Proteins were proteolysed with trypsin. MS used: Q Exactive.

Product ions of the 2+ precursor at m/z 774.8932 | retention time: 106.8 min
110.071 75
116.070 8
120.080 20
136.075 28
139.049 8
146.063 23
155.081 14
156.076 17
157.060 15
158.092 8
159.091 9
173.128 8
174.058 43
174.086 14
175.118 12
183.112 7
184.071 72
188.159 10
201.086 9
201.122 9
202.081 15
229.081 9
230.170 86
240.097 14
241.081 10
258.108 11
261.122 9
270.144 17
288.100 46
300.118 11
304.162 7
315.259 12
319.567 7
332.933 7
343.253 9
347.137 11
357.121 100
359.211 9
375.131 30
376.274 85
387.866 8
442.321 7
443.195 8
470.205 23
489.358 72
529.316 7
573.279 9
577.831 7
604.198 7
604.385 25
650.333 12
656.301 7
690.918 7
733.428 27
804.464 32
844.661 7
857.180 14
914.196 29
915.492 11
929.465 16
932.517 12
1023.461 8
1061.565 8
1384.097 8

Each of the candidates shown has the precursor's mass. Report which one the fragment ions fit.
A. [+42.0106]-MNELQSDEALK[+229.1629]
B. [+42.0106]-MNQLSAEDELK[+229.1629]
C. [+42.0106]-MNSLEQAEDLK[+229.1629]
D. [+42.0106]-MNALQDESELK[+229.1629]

Which one? C, [+42.0106]-MNSLEQAEDLK[+229.1629].

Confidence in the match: very strong, 99%
Assigned peaks:
- b_3-H2O, 357.12
- tag ion, 230.17
- y_1, 376.27
- y_2, 489.36
- int(NS-H2O), 184.07
- b_2, 288.10
- b_1, 174.06
- y_5, 804.46
- b_3, 375.13
- y_4, 733.43
- y_3, 604.39
- b_4-H2O, 470.21
- a_1, 146.06
- int(NS), 202.08
- int(NS-CO), 174.09
- int(EQ-H2O), 240.10
- y_6, 932.52
- a_3, 347.14
- y_6-NH3, 915.49
- int(EQ), 258.11
- int(AE), 201.09
- int(SL), 201.12
- int(SL-CO), 173.13
- y_7, 1061.57
- int(SL-H2O), 183.11